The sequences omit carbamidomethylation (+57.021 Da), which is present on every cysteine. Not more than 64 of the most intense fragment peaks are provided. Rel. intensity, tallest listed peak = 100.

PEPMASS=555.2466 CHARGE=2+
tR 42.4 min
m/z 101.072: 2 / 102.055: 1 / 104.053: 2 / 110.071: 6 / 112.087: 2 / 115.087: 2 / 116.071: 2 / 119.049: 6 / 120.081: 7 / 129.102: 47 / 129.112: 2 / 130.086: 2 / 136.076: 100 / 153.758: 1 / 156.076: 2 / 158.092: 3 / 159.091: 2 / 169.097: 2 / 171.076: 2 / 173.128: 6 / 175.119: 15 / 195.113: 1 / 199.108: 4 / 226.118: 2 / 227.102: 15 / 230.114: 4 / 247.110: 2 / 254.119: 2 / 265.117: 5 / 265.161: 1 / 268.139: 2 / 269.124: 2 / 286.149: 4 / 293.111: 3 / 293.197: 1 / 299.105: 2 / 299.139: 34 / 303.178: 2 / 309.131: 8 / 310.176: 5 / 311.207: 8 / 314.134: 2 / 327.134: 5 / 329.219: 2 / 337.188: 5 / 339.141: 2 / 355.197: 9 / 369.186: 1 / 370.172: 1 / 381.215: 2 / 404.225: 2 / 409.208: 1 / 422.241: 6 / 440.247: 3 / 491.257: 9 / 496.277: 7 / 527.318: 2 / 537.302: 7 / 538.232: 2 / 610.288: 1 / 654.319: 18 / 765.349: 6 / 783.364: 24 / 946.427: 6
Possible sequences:
- YYEYSTQR 99%
Modified residues: none
Formula: C50H68N12O17
Monoisotopic mass: 1108.4825 Da
Error: -3.5 ppm
Intensity explained: 56%
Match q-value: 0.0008
Measured neutral mass: 1108.479 Da
Stretches of unproven order: none
Peaks accounted for:
m/z 101.072: 2 = imm Q / 102.055: 1 = imm E / 104.053: 2 = ? / 110.071: 6 = ? / 112.087: 2 = imm R-NH3 / 115.087: 2 = ? / 116.071: 2 = ? / 119.049: 6 = ? / 120.081: 7 = ? / 129.102: 47 = ? / 129.112: 2 = imm R / 130.086: 2 = ? / 136.076: 100 = imm Y / 153.758: 1 = ? / 156.076: 2 = ? / 158.092: 3 = y1-NH3 / 159.091: 2 = ? / 169.097: 2 = ? / 171.076: 2 = ? / 173.128: 6 = ? / 175.119: 15 = y1 / 195.113: 1 = ? / 199.108: 4 = ? / 226.118: 2 = ? / 227.102: 15 = ? / 230.114: 4 = TQ internal / 247.110: 2 = ? / 254.119: 2 = ? / 265.117: 5 = YE-CO internal / 265.161: 1 = ? / 268.139: 2 = ? / 269.124: 2 = ? / 286.149: 4 = y2-NH3 / 293.111: 3 = YE internal / 293.197: 1 = ? / 299.105: 2 = ? / 299.139: 34 = a2 / 303.178: 2 = y2 / 309.131: 8 = ? / 310.176: 5 = ? / 311.207: 8 = ? / 314.134: 2 = ? / 327.134: 5 = b2 / 329.219: 2 = ? / 337.188: 5 = ? / 339.141: 2 = ? / 355.197: 9 = ? / 369.186: 1 = ? / 370.172: 1 = ? / 381.215: 2 = ? / 404.225: 2 = y3 / 409.208: 1 = ? / 422.241: 6 = ? / 440.247: 3 = ? / 491.257: 9 = y4 / 496.277: 7 = ? / 527.318: 2 = ? / 537.302: 7 = ? / 538.232: 2 = ? / 610.288: 1 = ? / 654.319: 18 = y5 / 765.349: 6 = y6-H2O / 783.364: 24 = y6 / 946.427: 6 = y7

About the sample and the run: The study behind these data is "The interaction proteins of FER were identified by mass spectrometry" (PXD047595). Sample: Arabidopsis thaliana. The sample: genotype: FER-GFP transgenic; treatment: FER-GFP pull-down. The sample was digested using trypsin. The instrument in this experiment was Q Exactive Plus; ions were fragmented by HCD.